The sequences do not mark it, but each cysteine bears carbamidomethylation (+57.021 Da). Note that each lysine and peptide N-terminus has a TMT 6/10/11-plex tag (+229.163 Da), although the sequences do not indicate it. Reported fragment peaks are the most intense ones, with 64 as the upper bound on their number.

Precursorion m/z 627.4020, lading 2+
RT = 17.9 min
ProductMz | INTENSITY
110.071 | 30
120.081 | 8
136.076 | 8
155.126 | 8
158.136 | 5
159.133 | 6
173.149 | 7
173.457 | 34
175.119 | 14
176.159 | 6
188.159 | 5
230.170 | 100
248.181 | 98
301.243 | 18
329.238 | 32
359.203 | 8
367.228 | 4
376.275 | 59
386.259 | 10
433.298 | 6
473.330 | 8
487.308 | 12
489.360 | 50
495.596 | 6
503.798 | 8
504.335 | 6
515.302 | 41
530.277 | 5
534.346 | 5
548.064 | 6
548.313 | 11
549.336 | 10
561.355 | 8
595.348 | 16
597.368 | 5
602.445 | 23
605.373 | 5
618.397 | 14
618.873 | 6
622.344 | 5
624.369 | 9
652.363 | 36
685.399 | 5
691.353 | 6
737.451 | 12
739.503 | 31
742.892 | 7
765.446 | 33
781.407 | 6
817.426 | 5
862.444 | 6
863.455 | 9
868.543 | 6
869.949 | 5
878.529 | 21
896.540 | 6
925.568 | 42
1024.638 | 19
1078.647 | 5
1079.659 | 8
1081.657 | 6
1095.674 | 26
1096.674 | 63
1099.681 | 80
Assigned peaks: imm. H (110.071) | tag ion (230.170) | a_1 (301.243) | b_1 (329.238) | y_1 (376.275) | b_2 (386.259) | a_3 (487.308) | y_2 (489.360) | b_3 (515.302) | y_3 (602.445) | precursor-18^2 (618.397) | a_4 (624.369) | b_4 (652.363) | a_5 (737.451) | y_4 (739.503) | b_5 (765.446) | y_5 (868.543) | b_6 (878.529) | y_6 (925.568)
Best match: VGEHILK (secure)
PTMs: only the fixed ones; Chemical formula: C52[13C]8H102N12[15N]2O14; Calculated monoisotopic mass: 1252.7909 Da; Matched intensity: 50%; Bond coverage: 6 of 6; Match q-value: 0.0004; Species: Homo sapiens

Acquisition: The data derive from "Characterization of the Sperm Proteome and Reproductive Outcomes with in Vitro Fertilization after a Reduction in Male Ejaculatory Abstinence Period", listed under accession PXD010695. The sample analysed here came from Homo sapiens. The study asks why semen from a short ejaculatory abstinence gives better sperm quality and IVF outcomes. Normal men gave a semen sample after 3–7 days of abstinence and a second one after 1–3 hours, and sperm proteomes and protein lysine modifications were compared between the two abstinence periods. Experimental condition: material: sperm from semen; clinical group: normal. Protease for the digest: trypsin. Acquisition details: instrument Orbitrap Fusion, fragmentation HCD.